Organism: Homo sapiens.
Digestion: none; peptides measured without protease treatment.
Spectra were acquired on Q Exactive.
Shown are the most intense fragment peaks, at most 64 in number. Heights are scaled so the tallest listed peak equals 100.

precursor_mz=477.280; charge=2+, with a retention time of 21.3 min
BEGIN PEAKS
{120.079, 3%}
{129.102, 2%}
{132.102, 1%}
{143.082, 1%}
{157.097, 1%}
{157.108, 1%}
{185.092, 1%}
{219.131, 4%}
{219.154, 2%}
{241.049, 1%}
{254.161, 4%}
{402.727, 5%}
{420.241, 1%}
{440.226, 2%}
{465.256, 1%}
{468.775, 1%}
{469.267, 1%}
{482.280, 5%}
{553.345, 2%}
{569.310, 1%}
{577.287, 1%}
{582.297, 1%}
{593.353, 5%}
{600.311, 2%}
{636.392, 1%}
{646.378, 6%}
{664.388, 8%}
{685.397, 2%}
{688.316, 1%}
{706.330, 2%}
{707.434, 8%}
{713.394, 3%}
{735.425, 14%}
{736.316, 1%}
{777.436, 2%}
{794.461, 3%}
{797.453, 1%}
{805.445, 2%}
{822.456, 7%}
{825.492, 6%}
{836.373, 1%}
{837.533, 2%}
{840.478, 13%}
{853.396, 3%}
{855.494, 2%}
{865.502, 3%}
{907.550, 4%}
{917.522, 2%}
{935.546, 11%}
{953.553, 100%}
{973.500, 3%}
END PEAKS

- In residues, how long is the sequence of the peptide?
  The peptide is 10 residues long.

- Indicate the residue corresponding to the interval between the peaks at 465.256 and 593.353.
  For a gap of 128.097, the match is lysine (K), with residue mass 128.095.

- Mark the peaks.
  132.102 (y1); 219.131 (y2); 254.161 (b2); 402.727 (b9-H2O^2); 465.256 (b5); 593.353 (b6); 636.392 (a7); 646.378 (b7-H2O); 664.388 (b7); 707.434 (a8); 735.425 (b8); 794.461 (a9); 797.453 (y9); 822.456 (b9); 953.553 (prec)

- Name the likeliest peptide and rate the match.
  RPGPGKAASL (0.99)

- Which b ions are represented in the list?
  b2, b5, b6, b7, b8 and b9.

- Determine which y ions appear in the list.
  y1, y2 and y9.

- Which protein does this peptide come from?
  Testis-specific Y-encoded-like protein 5 (TSPYL5, Q86VY4), residues 103 to 112.